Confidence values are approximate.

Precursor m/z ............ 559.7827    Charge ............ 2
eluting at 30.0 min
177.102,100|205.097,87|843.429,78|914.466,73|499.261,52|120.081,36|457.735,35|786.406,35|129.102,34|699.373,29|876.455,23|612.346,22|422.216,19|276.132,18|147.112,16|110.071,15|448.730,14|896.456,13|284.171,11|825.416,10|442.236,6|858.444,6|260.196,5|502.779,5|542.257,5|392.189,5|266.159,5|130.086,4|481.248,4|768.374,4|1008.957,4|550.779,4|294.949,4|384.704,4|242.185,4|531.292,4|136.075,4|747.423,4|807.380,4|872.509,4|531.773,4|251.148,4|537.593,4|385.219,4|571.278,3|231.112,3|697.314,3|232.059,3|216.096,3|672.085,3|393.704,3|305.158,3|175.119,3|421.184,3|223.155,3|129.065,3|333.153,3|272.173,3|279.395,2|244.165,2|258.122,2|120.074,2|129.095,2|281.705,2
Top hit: GFAGSSIGGTHK
Conf.: 0.99
PTMs: none; Molecular formula: C48H75N15O16; Calculated monoisotopic mass: 1117.5516 Da; Precursor mass error: -0.7 ppm; Cleavages seen: 10 of 11; Protein: Hepatic triacylglycerol lipase (LIPC, P11150); Precursor neutral mass: 1117.551 Da
Matched peaks:
177.102: a2
205.097: b2
843.429: y9
914.466: y10
499.261: y5
120.081: immonium F
457.735: y10^2+
786.406: y8
129.102: y1-H2O
699.373: y7
612.346: y6
422.216: y9^2+
276.132: b3
147.112: y1
110.071: immonium H
448.730: y10-H2O^2+
896.456: y10-H2O
284.171: y2
825.416: y9-H2O
442.236: y4
266.159: y2-H2O
130.086: y1-NH3
481.248: y5-H2O
550.779: prec-H2O^2+
384.704: y8-H2O^2+
385.219: y3
216.096: AGS internal
393.704: y8^2+
305.158: a4
129.065: AG internal
333.153: b4
258.122: b3-H2O

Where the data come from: The biological source of the sample is Homo sapiens. Spectra were acquired by HCD fragmentation.